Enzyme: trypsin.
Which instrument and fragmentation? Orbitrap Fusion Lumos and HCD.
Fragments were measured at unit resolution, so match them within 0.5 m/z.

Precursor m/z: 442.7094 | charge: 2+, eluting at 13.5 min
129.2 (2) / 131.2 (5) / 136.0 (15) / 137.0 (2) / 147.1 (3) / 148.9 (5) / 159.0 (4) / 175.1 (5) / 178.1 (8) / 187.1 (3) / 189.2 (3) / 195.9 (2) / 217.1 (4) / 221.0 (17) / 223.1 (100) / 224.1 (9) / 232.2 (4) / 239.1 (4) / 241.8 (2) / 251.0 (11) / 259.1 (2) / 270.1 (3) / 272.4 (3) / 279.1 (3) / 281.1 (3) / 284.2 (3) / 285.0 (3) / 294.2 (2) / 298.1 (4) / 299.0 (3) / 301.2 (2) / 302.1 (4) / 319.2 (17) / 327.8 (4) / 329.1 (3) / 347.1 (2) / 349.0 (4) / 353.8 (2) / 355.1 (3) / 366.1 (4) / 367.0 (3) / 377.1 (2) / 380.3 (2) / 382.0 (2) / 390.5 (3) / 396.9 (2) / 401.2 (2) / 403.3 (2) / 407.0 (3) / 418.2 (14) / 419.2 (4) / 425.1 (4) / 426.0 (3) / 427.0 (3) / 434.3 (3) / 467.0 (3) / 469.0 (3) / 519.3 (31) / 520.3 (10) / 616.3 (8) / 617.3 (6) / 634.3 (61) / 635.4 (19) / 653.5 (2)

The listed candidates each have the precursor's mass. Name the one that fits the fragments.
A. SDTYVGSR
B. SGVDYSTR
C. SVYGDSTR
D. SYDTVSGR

D. Matched b and y ions per candidate: 4 for A, 1 for B, 3 for C and 10 for D.

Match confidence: 99%
Peaks accounted for:
136.0: imm(Y)
175.1: y1+
223.1: a2+
232.2: y2+
251.0: b2+
301.2: y3-H2O+
302.1: y3-NH3+
319.2: y3+
366.1: b3+
401.2: y4-NH3+
418.2: y4+
419.2: y4+ iso1
519.3: y5+
520.3: y5+ iso1
616.3: y6-H2O+
634.3: y6+
635.4: y6+ iso1